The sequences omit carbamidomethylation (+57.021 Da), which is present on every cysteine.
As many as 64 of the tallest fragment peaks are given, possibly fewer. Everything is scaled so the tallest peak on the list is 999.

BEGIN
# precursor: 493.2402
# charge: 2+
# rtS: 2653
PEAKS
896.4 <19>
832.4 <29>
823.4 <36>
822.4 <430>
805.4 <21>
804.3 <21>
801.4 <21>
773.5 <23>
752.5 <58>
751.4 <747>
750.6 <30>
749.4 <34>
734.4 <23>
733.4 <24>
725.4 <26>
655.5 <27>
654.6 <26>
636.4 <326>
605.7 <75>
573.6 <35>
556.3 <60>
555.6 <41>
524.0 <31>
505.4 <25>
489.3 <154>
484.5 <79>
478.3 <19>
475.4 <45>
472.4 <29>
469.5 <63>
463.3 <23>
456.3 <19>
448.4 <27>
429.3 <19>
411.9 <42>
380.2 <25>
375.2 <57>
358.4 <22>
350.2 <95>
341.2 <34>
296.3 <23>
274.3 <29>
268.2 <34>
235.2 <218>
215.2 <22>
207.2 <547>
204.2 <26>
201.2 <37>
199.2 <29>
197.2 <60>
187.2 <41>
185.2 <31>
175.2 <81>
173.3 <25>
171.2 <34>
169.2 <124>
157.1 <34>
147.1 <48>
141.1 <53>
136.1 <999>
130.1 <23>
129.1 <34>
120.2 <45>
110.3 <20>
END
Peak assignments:
175.2,y1+ +R
274.3,y2+ +V
375.2,y3+ +T
489.3,y4+ +N
636.4,y5+ +F
751.4,y6+ +D
822.4,y7+ +A
235.2,b2+ +YA
350.2,b3+ +D
157.1,y1-H2O+
733.4,y6-H2O+
207.2,a2+
120.2,imm(F)
752.5,y6+ 13C
823.4,y7+ 13C
Putative peptide: YADFNTVR
Confidence: very strong
Matched intensity: 52%
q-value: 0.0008
Precursor neutral mass: 984.466 Da
Residues the ladder does not order: none

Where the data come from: The sample: organism: Salmonella enterica serovar Typhimurium; material: cells; medium: M9CA medium with glucose. Digested with trypsin. MS used: Orbitrap Fusion Lumos. Fragment m/z values are accurate only to about 0.5.